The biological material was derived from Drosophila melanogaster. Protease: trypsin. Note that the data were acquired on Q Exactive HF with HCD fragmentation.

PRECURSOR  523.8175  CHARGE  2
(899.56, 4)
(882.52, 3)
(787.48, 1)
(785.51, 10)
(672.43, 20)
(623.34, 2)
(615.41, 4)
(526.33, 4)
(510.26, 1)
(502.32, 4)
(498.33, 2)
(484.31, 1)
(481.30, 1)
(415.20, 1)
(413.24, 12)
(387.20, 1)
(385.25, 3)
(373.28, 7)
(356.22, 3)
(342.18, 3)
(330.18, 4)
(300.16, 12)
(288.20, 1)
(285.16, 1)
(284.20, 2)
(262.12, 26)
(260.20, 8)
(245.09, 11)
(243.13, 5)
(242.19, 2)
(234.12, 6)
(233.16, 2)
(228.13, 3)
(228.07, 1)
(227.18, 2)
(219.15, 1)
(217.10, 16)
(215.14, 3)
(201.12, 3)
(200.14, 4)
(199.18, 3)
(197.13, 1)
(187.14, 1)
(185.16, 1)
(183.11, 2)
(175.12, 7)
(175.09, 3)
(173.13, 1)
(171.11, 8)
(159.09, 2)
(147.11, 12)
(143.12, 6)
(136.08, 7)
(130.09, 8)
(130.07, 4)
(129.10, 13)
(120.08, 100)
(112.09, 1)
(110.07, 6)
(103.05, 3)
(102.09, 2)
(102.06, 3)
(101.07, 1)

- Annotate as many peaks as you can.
  147.11 = y1, 260.20 = y2, 373.28 = y3, 502.32 = y4, 615.41 = y5, 672.43 = y6, 785.51 = y7, 899.56 = y8, 262.12 = b2, 129.10 = y1-H2O, 130.09 = y1-NH3, 242.19 = y2-H2O, 484.31 = y4-H2O, 245.09 = b2-NH3, 415.20 = b4-NH3, 234.12 = a2, 143.12 = int(IG-CO), 171.11 = int(IG), 199.18 = int(LL-CO), 200.14 = int(NI-CO), 215.14 = int(LE-CO), 227.18 = int(LL), 228.13 = int(NI), 243.13 = int(LE), 284.20 = int(IGL), 285.16 = int(NIG), 300.16 = int(GLE), 356.22 = int(LEL), 413.24 = int(IGLE), 102.06 = Imm-E, 120.08 = Imm-F

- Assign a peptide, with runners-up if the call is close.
  FNIGLELLK - confident, 99%

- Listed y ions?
  y1, y2, y3, y4, y5, y6, y7 and y8.